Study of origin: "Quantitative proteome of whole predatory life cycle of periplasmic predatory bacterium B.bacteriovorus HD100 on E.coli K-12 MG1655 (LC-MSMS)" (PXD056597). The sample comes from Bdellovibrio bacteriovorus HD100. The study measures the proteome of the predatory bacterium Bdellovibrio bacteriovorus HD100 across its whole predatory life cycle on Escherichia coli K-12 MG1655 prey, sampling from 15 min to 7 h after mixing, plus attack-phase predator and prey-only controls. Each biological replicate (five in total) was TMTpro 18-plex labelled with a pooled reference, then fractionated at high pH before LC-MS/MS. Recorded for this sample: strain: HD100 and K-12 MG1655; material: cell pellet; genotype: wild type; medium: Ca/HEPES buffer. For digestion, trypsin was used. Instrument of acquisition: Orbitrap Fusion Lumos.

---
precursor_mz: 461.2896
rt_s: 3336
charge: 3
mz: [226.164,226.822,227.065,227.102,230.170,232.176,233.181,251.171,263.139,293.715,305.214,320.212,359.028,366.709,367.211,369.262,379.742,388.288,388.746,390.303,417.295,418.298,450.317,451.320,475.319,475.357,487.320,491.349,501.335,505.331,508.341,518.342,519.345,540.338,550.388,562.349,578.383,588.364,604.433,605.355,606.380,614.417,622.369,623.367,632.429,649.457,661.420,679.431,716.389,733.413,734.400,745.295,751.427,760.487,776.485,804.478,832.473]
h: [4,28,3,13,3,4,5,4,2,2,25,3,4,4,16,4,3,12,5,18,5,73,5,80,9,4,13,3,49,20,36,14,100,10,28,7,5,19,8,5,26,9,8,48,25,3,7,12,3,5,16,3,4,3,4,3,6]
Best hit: [TMTpro]-LSTPEVK[TMTpro] (very high)
Modifications: a TMTpro tag on the N-terminus and a TMTpro tag on K7 | Chemical formula: C50[13C]14H110N10[15N]4O18 | Precursor error: -0.3 ppm | Matched intensity: 42% | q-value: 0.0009 | From protein: Translation initiation factor IF-2 (infB, Q6MMS6) | Species: Bdellovibrio bacteriovorus | Precursor neutral mass: 1380.847 Da
Annotation: y1 (451.320), b1 (418.298), y2 (550.388), b3 (606.380), cleaved tag (305.214), b2 (505.331), b3-H2O (588.364), a1 (390.303), b2-H2O (487.320), y3 (679.431), y3-H2O (661.420), b5 (832.473), a3 (578.383), y4++ (388.746), y4 (776.485), y1++ (226.164), a5 (804.478), y4-H2O++ (379.742)